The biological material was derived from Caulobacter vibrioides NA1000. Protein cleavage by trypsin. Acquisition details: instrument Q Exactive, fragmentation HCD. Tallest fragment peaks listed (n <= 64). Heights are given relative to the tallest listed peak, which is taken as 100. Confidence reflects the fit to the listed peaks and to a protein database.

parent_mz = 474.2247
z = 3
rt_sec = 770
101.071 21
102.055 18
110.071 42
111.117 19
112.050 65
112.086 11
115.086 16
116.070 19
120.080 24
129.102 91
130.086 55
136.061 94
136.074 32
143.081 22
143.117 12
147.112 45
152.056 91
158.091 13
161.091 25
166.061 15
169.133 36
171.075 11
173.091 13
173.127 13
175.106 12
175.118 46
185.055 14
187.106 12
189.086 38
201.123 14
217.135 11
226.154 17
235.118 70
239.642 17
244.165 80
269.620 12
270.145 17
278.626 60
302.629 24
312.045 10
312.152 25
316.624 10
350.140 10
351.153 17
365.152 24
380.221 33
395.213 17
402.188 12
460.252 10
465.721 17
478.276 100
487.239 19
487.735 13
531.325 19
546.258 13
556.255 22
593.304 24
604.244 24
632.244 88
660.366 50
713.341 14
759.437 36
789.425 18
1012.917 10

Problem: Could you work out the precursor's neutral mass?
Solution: By the relation M = (m/z − 1.00728) × 3, M is 1419.652 Da.

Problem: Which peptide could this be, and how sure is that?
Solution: DDGRGMPVDPHPK
Reliability: near certain

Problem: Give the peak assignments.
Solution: y1 147.112; y2 244.165; y4 478.276; y4 2+ 239.642; y5 593.304; y7 789.425; y7 2+ 395.213; b6 632.244; b6 2+ 316.624; b7 2+ 365.152; y1-H2O 129.102; y1-NH3 130.086; y2-H2O 226.154; internal PVD 312.152; internal GRGM 402.188; immonium H 110.071; immonium R-NH3 112.086

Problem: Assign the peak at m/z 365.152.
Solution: m/z 365.152 represents b7 2+, namely the first 7 residues (DDGRGMP), charge 2+.

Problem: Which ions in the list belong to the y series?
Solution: y1, y2, y4, y5 and y7.

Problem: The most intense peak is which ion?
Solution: m/z 478.276 = y4; the last 4 residues (PHPK), charge 1+.

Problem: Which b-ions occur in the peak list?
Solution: b6 and b7.